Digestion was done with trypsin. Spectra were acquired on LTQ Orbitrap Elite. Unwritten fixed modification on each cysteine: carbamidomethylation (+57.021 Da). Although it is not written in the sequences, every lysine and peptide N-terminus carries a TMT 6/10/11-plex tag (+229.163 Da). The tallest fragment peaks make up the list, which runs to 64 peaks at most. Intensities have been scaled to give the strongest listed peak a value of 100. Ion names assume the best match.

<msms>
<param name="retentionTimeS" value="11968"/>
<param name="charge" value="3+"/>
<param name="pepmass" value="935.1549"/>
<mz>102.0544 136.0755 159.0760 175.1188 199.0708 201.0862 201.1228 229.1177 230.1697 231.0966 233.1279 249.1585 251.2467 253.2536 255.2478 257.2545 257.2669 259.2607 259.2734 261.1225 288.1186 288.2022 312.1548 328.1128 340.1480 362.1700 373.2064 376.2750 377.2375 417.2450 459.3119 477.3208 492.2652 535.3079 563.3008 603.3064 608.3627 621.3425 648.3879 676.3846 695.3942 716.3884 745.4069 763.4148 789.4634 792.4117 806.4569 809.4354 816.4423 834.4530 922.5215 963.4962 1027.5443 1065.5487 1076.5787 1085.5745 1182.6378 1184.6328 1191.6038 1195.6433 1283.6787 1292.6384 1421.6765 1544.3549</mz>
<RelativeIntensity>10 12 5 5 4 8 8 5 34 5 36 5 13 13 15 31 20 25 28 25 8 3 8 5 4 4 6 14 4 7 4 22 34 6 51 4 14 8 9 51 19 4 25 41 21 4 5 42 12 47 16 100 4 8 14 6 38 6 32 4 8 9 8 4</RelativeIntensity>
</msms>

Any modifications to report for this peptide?
Nope.

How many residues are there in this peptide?
Its length is 21 residues.

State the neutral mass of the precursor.
2802.443 Da, the result of (m/z minus 1.00728) times 3.

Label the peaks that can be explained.
imm E = 102.0544 | imm Y = 136.0755 | internal SA = 159.0760 | internal AE = 201.0862 | internal IS = 201.1228 | internal LD = 229.1177 | cleaved tag = 230.1697 | internal TE = 231.0966 | internal PY-CO = 233.1279 | internal PY = 261.1225 | internal SAE = 288.1186 | internal TPY = 362.1700 | y1 = 376.2750 | b1 = 377.2375 | y2-H2O = 459.3119 | y2 = 477.3208 | b2 = 492.2652 | a3 = 535.3079 | b3 = 563.3008 | y3 = 608.3627 | a4 = 648.3879 | b4 = 676.3846 | y4 = 695.3942 | b5-H2O = 745.4069 | b5 = 763.4148 | y5-NH3 = 792.4117 | a6 = 806.4569 | y5 = 809.4354 | b6-H2O = 816.4423 | b6 = 834.4530 | y6 = 922.5215 | b7 = 963.4962 | b8 = 1076.5787 | y7 = 1085.5745 | y8 = 1182.6378 | b9 = 1191.6038 | y9 = 1283.6787

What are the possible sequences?
FDAISAELDTEVTPYINSMTK
Confidence in the match: 99%

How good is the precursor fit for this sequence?
From the calculated m/z, 935.1540, an error of +0.9 ppm follows.